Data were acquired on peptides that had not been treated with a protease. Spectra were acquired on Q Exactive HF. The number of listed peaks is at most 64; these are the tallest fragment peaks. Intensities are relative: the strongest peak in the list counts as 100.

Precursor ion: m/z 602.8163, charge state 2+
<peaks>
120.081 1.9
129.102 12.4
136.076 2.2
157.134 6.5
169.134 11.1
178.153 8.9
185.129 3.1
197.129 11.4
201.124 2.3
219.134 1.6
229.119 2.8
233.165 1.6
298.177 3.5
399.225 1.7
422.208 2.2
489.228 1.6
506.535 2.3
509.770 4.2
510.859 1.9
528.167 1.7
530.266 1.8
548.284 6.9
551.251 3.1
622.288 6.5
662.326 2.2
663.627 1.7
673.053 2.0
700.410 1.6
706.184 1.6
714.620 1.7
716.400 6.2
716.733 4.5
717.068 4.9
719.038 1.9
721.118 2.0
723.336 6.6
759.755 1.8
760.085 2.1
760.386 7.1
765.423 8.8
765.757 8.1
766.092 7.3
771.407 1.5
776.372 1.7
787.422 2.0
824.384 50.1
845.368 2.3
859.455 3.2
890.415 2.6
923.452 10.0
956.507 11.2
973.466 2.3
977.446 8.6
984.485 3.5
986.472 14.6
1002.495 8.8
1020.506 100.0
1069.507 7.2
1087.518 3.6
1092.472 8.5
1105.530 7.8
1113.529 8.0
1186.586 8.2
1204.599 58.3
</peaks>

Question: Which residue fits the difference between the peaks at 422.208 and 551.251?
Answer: The match is glutamate (E): gap 129.043, residue mass 129.043.

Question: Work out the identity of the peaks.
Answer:
mz,ion
1020.506,y10
824.384,y8
129.102,y1-18
197.129,int. PV
956.507,y10-64
169.134,int. PV-28
923.452,y9
765.423,b8-18
1002.495,y10-18
760.386,y8-64
723.336,y7
157.134,a2
622.288,y6
298.177,int. PVT
859.455,y9-64
185.129,b2
551.251,y5
201.124,y2-17
422.208,y4
399.225,int. PVTT

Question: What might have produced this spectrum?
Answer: ALPVTTAEGM[+15.9949]AK, probability 99%

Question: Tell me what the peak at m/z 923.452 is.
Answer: Ion: y9. m/z: 923.452. Corresponds to the last 9 residues (VTTAEGMAK), charge 1+.

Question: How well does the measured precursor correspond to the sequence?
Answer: The deviation from the calculated m/z of 602.8157 is +0.9 ppm.

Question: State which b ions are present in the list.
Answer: b2.

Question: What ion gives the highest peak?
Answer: m/z 1020.506 is labelled y10, which refers to the last 10 residues (PVTTAEGMAK), charge 1+.